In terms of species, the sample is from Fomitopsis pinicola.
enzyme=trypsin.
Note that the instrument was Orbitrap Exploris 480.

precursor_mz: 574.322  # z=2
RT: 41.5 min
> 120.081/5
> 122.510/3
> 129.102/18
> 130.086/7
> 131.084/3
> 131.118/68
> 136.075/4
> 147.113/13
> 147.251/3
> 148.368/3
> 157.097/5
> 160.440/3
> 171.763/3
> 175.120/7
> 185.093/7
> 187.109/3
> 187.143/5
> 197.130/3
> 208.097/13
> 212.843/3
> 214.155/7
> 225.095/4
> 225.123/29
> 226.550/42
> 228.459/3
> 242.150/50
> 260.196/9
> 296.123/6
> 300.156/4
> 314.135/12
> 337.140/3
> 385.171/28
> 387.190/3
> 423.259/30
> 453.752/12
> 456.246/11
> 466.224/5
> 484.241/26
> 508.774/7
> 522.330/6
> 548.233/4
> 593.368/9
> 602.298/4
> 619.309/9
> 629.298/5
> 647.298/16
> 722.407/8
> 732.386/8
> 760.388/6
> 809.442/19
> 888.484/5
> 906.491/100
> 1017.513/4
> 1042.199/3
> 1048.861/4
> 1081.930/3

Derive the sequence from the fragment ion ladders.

Since the precursor at m/z 574.322 has charge 2+, its neutral mass is 1146.629 Da.

The y-ion series, read from the C-terminus, with a start of 19.018 (water plus a proton):
y1 147.113: +128.095 = K
y2 260.196: +113.083 = L/I
y3 423.259: +163.063 = Y
y4 522.330: +99.071 = V
y5 593.368: +71.038 = A
y6 722.407: +129.039 = E
y7 809.442: +87.035 = S
y8 906.491: +97.049 = P
Mass difference, last y ion to MH+: 241.15 = a gap, perhaps L/I + Q

Combined: <241.15>PSEAVYLK. These steps give only the mass of each gap. Mass does not tell L from I, so L stands for either.

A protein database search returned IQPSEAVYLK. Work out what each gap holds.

241.15: IQ, 241.143 by calculation
Its calculated mass is 1146.628 Da, and the precursor gives 1146.629.

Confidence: very high
Assignments:
m/z 906.49: y8
m/z 242.15: b2
m/z 423.26: y3
m/z 225.12: b2-NH3
m/z 385.17: PSEA internal
m/z 484.24: PSEAV internal
m/z 809.44: y7
m/z 129.10: y1-H2O
m/z 147.11: y1
m/z 453.75: y8++
m/z 314.14: PSE internal
m/z 593.37: y5
m/z 260.20: y2
m/z 722.41: y6
m/z 185.09: PS internal
m/z 508.77: y9-H2O++
m/z 214.16: a2
m/z 130.09: y1-NH3
m/z 522.33: y4
m/z 296.12: PSE-H2O internal
m/z 888.48: y8-H2O
m/z 157.10: PS-CO internal
m/z 1017.51: y9-NH3
m/z 136.08: imm Y
m/z 300.16: EAV internal
m/z 387.19: SEAV internal